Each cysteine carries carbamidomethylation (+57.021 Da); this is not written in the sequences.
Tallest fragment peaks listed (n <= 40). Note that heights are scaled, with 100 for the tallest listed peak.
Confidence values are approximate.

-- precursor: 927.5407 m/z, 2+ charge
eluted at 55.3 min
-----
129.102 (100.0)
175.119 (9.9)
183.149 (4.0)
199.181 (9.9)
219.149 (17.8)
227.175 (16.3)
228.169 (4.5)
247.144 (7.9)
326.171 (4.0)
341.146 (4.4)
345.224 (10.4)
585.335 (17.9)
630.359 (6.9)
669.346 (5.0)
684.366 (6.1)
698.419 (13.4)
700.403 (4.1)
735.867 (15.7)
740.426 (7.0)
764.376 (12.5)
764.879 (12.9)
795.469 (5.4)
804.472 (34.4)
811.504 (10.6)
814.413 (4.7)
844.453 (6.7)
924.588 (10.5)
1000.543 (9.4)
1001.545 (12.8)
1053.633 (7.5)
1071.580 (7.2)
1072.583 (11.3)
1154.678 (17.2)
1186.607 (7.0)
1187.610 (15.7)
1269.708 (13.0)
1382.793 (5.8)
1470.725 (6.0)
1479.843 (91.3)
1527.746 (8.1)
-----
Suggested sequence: FVKPLDTELILPLAER
ID confidence: 99%
Close rivals: none
Elemental formula: C87H144N20O24
Calculated monoisotopic mass: 1853.0662 Da
Explained intensity: 54%
Source protein: 1-deoxy-D-xylulose-5-phosphate synthase (dxs, P73067)
Residues: 541-556
Protein's organism: Synechocystis sp.
Observed mass: 1853.067 Da
Fragment annotation:
m/z 1479.84: y13
m/z 804.47: y14++
m/z 585.34: y5
m/z 219.15: a2
m/z 1154.68: y10
m/z 227.18: internal LI
m/z 698.42: y6
m/z 1269.71: y11
m/z 811.50: y7
m/z 924.59: y8
m/z 175.12: y1
m/z 199.18: internal LI-CO
m/z 247.14: b2
m/z 1053.63: y9
m/z 740.43: y13++
m/z 1382.79: y12
m/z 795.47: y14-H2O++
m/z 669.35: internal PLDTEL
m/z 228.17: internal VK
m/z 700.40: b6
m/z 326.17: internal PLD

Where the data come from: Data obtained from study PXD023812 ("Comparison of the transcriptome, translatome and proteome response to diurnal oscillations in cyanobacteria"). The sample was prepared from Synechocystis sp. PCC 6803 substr. GT-I. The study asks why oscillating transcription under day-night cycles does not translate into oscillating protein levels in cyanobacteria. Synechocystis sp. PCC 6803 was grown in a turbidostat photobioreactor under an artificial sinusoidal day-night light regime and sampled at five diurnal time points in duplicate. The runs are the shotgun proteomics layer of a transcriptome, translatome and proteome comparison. Recorded for this sample: strain: PCC 6803 substrain GT-I; material: cells; medium: BG-11; setting: turbidostat photobioreactor, artificial day-night light regime, 7% CO2. Proteins were proteolysed with trypsin. Measured on Q Exactive HF (HCD).